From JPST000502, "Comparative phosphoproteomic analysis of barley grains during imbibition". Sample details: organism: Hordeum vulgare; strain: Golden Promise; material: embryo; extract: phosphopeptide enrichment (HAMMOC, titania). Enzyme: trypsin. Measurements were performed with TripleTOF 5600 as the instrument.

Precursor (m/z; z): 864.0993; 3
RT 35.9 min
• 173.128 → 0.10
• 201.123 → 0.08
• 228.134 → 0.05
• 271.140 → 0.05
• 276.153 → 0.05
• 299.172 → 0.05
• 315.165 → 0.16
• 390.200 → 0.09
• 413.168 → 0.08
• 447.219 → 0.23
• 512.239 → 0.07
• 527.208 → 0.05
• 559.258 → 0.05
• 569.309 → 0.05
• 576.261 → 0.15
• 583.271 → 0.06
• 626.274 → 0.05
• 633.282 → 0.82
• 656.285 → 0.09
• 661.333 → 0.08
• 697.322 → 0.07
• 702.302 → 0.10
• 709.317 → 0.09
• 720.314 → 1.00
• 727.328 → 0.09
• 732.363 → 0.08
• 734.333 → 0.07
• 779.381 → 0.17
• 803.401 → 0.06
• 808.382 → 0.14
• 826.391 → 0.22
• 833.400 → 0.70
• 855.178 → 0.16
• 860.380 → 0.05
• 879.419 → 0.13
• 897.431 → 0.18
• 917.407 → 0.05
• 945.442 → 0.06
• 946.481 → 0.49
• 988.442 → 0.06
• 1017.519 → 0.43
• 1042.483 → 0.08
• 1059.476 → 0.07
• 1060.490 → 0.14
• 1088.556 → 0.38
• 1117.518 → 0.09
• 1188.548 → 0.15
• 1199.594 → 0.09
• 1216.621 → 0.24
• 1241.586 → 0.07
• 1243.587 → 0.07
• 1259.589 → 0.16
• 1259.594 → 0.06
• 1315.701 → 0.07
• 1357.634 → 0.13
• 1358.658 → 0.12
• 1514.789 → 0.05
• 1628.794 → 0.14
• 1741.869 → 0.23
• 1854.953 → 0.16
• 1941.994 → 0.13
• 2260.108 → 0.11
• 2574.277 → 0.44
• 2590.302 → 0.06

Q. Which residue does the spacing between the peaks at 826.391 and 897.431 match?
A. Difference 71.040, in line with alanine (A) (residue mass 71.037).

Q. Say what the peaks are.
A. 720.314 (y7+), 633.282 (y6+), 833.400 (y8+), 946.481 (y9+), 1017.519 (y10+), 1088.556 (y11+), 1216.621 (y12+), 447.219 (y4+), 826.391 (b8+), 897.431 (b9+), 315.165 (b3+), 1188.548 (b12+), 576.261 (y5+), 1060.490 (b10+), 808.382 (b8-H2O+), 879.419 (b9-H2O+), 1357.634 (b14-NH3+), 702.302 (y7-H2O+), 173.128 (a2+), 727.328 (b7+), 656.285 (b6+), 1199.594 (y12-NH3+), 390.200 (y3+), 709.317 (b7-H2O+), 1117.518 (b11+), 1042.483 (b10-H2O+), 201.123 (b2+), 413.168 (int PDEA), 583.271 (int PDEAVA), 271.140 (int QAA), 299.172 (int VQA), 228.134 (int IN), 276.153 (y2+)

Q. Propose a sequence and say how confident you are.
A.
- SINPDEAVAYGASVQAAILSGEGNEK: probable